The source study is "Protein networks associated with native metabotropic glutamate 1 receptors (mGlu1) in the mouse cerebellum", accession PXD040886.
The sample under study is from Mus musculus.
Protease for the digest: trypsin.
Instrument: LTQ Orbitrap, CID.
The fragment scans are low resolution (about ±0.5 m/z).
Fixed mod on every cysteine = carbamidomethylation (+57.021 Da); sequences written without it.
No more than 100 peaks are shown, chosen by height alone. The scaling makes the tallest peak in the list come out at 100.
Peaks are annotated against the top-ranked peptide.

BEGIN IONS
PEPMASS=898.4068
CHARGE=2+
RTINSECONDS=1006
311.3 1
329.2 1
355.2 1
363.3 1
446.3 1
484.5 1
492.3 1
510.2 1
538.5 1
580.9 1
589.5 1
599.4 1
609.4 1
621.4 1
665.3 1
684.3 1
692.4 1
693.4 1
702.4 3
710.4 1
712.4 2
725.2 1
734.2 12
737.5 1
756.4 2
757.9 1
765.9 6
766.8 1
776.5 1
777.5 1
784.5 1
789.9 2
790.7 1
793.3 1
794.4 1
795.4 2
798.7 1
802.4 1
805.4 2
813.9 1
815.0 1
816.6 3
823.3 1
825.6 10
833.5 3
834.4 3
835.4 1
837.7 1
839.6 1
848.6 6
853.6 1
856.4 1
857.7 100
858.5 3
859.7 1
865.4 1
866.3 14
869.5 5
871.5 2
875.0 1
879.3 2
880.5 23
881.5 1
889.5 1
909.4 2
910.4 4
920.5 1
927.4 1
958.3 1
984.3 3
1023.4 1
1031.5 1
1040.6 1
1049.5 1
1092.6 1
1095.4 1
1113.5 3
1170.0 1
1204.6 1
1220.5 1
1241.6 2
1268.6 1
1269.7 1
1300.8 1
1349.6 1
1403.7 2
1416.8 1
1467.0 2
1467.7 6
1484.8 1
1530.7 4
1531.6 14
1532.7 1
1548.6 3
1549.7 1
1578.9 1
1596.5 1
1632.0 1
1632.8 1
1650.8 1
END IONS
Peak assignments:
mz,ion
869.5,y7
984.3,y8 +D
1113.5,y9 +E
1467.7,y12 +PEK
734.2,y12^2
1548.6,b13
789.9,y13-H2O^2
795.4,b7-NH3
910.4,b8-NH3
1530.7,b13-H2O
1531.6,b13-NH3
825.6,b14^2 or y14-H2O^2
1532.7,b13-NH3+i
1549.7,b13+i
Top candidate: QAEPEKEDIM[Oxidation]VM[Oxidation]DTK
Match confidence: 99%
Alternatives: n/a
Formula: C73H122N18O30S2 | Precursor mass error: -1.4 ppm | Matched intensity: 24% | Backbone bonds with an ion: 5 of 14 | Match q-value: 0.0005 | Protein: Inositol 1,4,5-trisphosphate-gated calcium channel ITPR1 (Itpr1, P11881) | Location: 957-971 | Organism: Mus musculus | Observed mass: 1794.799 Da